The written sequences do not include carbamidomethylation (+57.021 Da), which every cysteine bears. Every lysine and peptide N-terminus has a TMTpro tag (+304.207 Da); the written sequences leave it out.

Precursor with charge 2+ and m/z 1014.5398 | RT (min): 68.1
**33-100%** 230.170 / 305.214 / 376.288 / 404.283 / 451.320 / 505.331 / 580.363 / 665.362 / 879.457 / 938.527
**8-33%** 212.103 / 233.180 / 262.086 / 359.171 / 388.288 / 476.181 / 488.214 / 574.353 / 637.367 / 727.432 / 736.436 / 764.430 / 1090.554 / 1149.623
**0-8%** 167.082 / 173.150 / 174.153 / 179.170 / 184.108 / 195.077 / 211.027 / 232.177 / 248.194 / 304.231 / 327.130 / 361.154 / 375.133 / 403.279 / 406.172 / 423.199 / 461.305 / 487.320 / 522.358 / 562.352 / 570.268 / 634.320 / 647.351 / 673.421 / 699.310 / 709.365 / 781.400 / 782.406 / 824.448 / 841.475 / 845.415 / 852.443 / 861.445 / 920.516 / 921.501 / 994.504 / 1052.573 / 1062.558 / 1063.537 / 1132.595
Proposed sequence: VTCVDPNPNFEK
Probability: 0.99
Formula: C77[13C]14H144N18[15N]4O27S
Precursor error: +0.4 ppm
Source protein: Thiol S-methyltransferase TMT1B (Tmt1b, Q562C4)
Residues: 94-105
Species: Rattus norvegicus
Neutral mass: 2027.065 Da
Order not fixed by the main ion series: none
What each peak is: {"184.108": "int PN-28", "212.103": "int PN", "262.086": "int TC", "305.214": "cleaved tag", "327.130": "int DPN", "359.171": "int PNF", "361.154": "int TCV", "375.133": "int CVD", "376.288": "a1", "404.283": "b1", "423.199": "int PNPN", "451.320": "y1", "476.181": "int TCVD", "487.320": "b2-18", "488.214": "int PNFE", "505.331": "b2", "562.352": "y2-18", "570.268": "int PNPNF", "580.363": "y2", "637.367": "a3", "647.351": "b3-18", "665.362": "b3", "699.310": "int PNPNFE", "727.432": "y3", "736.436": "a4", "764.430": "b4", "824.448": "y4-17", "841.475": "y4", "861.445": "b5-18", "879.457": "b5", "920.516": "y5-18", "921.501": "y5-17", "938.527": "y5", "1052.573": "y6", "1062.558": "a7", "1090.554": "b7", "1132.595": "y7-17", "1149.623": "y7"}

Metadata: Source organism: Rattus norvegicus. Sample details: strain: Wistar (RjHan:WI), male; material: liver; fraction: 1. The protease used was trypsin. Note that the data were acquired on Q Exactive HF with HCD fragmentation.